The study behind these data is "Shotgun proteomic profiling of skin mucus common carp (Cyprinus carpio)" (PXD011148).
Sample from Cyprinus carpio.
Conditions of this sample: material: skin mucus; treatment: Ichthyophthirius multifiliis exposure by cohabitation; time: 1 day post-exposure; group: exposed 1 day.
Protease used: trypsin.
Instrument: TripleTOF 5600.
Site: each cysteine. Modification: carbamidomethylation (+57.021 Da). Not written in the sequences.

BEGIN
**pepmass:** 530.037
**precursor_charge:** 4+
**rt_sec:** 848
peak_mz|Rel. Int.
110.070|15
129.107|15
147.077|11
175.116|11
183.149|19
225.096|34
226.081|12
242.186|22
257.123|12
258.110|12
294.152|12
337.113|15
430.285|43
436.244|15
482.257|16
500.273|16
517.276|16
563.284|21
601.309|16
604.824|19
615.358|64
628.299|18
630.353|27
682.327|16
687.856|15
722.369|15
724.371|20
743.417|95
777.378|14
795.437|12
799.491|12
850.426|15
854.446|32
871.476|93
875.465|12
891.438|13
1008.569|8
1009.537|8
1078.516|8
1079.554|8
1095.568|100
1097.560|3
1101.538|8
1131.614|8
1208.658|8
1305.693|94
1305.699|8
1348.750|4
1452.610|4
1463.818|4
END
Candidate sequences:
1) LKEQNQAPISHQQGQALAR [99%]
Modified residues: none
Chemical formula: C89H149N31O29
Calculated monoisotopic mass: 2116.1137 Da
From protein: Rho-related GTP-binding protein RhoG (A0A8C1T2Z4)
Order taken from the database: L1-K2, E3-A7, S10-H11, G14-Q15, A16-A18
Labelled peaks: 175.116 y1, 430.285 y4, 615.358 y6, 743.417 y7, 871.476 y8, 436.244 y8^2, 1095.568 y10, 1208.658 y11, 604.824 y11^2, 1305.699 y12, 242.186 b2, 687.856 b12^2, 563.284 b15^3, 854.446 y8-NH3, 482.257 b4-NH3, 724.371 b6-NH3, 225.096 int(SH), 257.123 int(QQ), 258.110 int(EQ), 110.070 imm H